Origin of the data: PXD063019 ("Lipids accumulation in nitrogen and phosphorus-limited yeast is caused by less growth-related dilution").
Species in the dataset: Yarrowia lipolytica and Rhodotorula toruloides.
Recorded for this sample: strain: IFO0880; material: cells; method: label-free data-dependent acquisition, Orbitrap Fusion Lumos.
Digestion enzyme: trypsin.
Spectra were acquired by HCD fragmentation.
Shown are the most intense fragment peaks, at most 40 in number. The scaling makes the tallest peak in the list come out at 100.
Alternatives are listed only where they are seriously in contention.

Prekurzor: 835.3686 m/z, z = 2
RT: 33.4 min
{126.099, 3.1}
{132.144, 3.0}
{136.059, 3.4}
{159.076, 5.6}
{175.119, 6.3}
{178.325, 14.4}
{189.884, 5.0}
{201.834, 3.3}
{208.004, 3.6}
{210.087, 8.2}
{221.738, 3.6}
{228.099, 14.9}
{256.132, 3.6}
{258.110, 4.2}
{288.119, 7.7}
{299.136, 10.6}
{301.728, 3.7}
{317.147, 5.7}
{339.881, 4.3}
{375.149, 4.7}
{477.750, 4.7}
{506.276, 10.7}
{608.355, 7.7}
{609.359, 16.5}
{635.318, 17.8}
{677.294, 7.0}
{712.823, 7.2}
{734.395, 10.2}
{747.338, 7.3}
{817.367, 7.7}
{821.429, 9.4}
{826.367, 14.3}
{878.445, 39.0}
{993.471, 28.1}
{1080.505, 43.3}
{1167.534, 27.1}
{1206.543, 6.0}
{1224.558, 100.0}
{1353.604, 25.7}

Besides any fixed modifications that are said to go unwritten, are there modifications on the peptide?
Modifications to report: none.

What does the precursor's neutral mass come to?
1668.723 Da, obtained as 2 × (m/z − 1.00728).

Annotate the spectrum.
b2	159.076
y1	175.119
b3-H2O	228.099
int. AEG	258.110
int. SAE	288.119
b4-H2O	299.136
b4	317.147
y4	506.276
y5	635.318
y14++	712.823
y6	734.395
y15-H2O++	747.338
y7	821.429
precursor-H2O++	826.367
y8	878.445
y9	993.471
y10	1080.505
y11	1167.534
y12-H2O	1206.543
y12	1224.558
y13	1353.604

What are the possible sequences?
ASSAEGSSDGSVEMTVR, probability 0.99

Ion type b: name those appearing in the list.
b2 and b4.

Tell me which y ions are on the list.
y1, y4, y5, y6, y7, y8, y9, y10, y11, y12, y13 and y14.

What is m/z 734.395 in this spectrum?
mz=734.395; ion=y6; description=the last 6 residues (VEMTVR), charge 1+

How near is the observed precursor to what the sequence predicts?
Referenced to the computed m/z of 835.3703, the error is -2.1 ppm.